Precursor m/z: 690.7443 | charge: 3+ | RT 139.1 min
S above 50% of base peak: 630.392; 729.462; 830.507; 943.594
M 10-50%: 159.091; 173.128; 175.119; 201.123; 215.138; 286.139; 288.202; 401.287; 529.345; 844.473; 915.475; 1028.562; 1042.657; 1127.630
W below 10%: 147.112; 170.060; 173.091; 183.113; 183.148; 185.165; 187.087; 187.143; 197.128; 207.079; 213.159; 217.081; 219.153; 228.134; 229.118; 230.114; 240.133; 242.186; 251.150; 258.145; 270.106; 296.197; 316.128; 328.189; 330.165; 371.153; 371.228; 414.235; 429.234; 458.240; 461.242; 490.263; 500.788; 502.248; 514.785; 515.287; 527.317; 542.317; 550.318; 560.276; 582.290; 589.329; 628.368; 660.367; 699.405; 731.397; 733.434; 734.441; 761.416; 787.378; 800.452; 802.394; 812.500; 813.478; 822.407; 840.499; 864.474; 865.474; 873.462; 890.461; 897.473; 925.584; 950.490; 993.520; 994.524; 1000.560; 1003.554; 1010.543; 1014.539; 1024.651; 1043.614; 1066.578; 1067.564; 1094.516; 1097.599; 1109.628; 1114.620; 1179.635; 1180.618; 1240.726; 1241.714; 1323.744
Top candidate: LKEGVTATDLVLTVTQILR, probability 0.99
Calculated mass: 2069.2096 Da
Precursor error: +0.7 ppm
Share of listed intensity explained: 74%
Bonds covered: 16 of 18
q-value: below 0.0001
Observed mass: 2069.211 Da
Ions assigned:
m/z 175.119: y1+ +R
m/z 288.202: y2+ +L
m/z 401.287: y3+ +I
m/z 529.345: y4+ +Q
m/z 630.392: y5+ +T
m/z 729.462: y6+ +V
m/z 830.507: y7+ +T
m/z 943.594: y8+ +L
m/z 1042.657: y9+ +V
m/z 242.186: b2+ +LK
m/z 371.228: b3+ +E
m/z 527.317: b5+ +GV
m/z 628.368: b6+ +T
m/z 699.405: b7+ +A
m/z 800.452: b8+ +T
m/z 915.475: b9+ +D
m/z 458.240: b9++
m/z 1028.562: b10+ +L
m/z 514.785: b10++
m/z 1127.630: b11+ +V
m/z 1240.726: b12+ +L
m/z 812.500: y7-H2O+
m/z 813.478: y7-NH3+
m/z 925.584: y8-H2O+
m/z 1024.651: y9-H2O+
m/z 897.473: b9-H2O+
m/z 1010.543: b10-H2O+
m/z 1109.628: b11-H2O+
m/z 1323.744: b13-H2O+
m/z 173.091: internal TA
m/z 173.128: internal VT-CO
m/z 183.113: internal VT-H2O
m/z 185.165: internal LV-CO
m/z 187.143: internal LT-CO
m/z 197.128: internal LT-H2O
m/z 201.123: internal VT
m/z 213.159: internal LV
m/z 215.138: internal LT
m/z 217.081: internal TD
m/z 229.118: internal DL
m/z 230.114: internal TQ
m/z 286.139: internal EGV
m/z 328.189: internal DLV
m/z 330.165: internal TDL
m/z 414.235: internal KEGV
m/z 429.234: internal TDLV
m/z 515.287: b10++ M+1
Probably mixed in: EKIPAEIASEIETAVSDLR/3 at m/z 691.04, with b2+ 258.145, y4+ 490.263, y5+ 589.329, y6+ 660.367, y7+ 761.416, y8+ 890.461

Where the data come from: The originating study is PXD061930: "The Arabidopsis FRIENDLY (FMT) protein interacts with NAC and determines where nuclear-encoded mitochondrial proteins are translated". In terms of species, the sample is from Arabidopsis thaliana. Digestion protease: trypsin. Acquired on Q Exactive Plus.